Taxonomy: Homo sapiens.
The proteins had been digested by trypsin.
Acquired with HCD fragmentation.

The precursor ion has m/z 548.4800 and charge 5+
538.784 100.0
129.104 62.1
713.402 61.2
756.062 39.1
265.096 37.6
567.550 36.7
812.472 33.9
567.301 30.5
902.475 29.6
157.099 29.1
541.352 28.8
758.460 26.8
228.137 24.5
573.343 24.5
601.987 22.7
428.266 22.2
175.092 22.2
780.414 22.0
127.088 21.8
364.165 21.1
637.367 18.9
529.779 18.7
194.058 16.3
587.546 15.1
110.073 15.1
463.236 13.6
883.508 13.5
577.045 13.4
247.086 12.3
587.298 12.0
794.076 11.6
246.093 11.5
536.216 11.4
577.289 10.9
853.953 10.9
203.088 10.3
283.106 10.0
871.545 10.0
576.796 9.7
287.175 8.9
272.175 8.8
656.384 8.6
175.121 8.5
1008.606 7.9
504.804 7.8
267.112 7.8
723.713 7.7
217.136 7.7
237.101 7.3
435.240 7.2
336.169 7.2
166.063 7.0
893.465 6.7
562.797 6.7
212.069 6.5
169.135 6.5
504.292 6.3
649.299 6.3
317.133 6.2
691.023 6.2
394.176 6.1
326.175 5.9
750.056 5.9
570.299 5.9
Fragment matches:
mz,ion
110.073,immonium H
129.104,a2
157.099,b2
175.121,y1
228.137,b3
287.175,y5^2
317.133,internal AMN
326.175,internal PVE
364.165,internal EHP
463.236,internal PVEH
504.804,y9^2
573.343,y5
601.987,y17^3
637.367,y11^2
723.713,y20^3
756.062,y21^3
758.460,y7
780.414,y15^2
794.076,y22^3
853.953,y16^2
871.545,y8
893.465,y17-18^2
902.475,y17^2
1008.606,y9
Leading candidate: GVAMNPVEHPFGGGN(deam)HQHIGKPSTIR (0.95)
Modifications: deamidation on N15
Chemical formula: C119H184N38O35S
Calculated mass: 2737.3507 Da
Mass error: +4.7 ppm
Bonds covered: 14 of 25
Protein: Large ribosomal subunit protein uL2 (RPL8, P62917)
Residues: 201-226
Species: Homo sapiens
Precursor neutral mass: 2737.364 Da